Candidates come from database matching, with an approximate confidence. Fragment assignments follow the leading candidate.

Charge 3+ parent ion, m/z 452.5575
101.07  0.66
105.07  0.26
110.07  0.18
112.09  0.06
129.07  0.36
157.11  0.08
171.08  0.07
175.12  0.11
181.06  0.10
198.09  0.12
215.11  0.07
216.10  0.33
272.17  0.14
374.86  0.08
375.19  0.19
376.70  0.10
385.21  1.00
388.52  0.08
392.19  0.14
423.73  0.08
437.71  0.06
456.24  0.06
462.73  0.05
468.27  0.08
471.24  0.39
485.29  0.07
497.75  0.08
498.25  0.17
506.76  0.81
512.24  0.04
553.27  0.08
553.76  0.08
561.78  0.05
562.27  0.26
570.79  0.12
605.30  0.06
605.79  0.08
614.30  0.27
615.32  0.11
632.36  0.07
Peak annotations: 101.07 -> a2, 110.07 -> imm. H, 112.09 -> imm. R-NH3, 129.07 -> b2, 157.11 -> y1-H2O, 175.12 -> y1, 198.09 -> b3-H2O, 216.10 -> b3, 272.17 -> y2, 376.70 -> y6-NH3++, 385.21 -> y6++, 462.73 -> y8-NH3++, 468.27 -> y4-NH3, 471.24 -> y8++, 485.29 -> y4, 497.75 -> y9-H2O++, 498.25 -> y9-NH3++, 506.76 -> y9++, 561.78 -> y10-H2O++, 562.27 -> y10-NH3++, 570.79 -> y10++, 605.30 -> y11-H2O++, 605.79 -> y11-NH3++, 614.30 -> y11++, 632.36 -> y5
Candidate: GASQAGDHFGRPR
Certainty: confident
Other possibilities: n/a
Modified residues: none | Monoisotopic mass: 1354.6490 Da | Intensity explained: 79% | Cleavages seen: 9 of 12 | Neutral mass: 1354.651 Da | Order not fixed by the main ion series: G1-A2, G6-D7, G10-R11

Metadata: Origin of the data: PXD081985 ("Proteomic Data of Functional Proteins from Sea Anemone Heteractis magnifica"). Tissue lysed in urea buffer with protease inhibitors, 10 kDa ultrafiltration, TCEP reduction, iodoacetamide alkylation, acetone precipitation, trypsin digestion, C18 desalting; Easy-nanoLC 1200 with Q Exactive Plus, positive mode, HCD data-dependent acquisition. Experimental condition: organism: Heteractis magnifica; material: tentacle tissue. Digestion was done with trypsin. The method of fragmentation was HCD.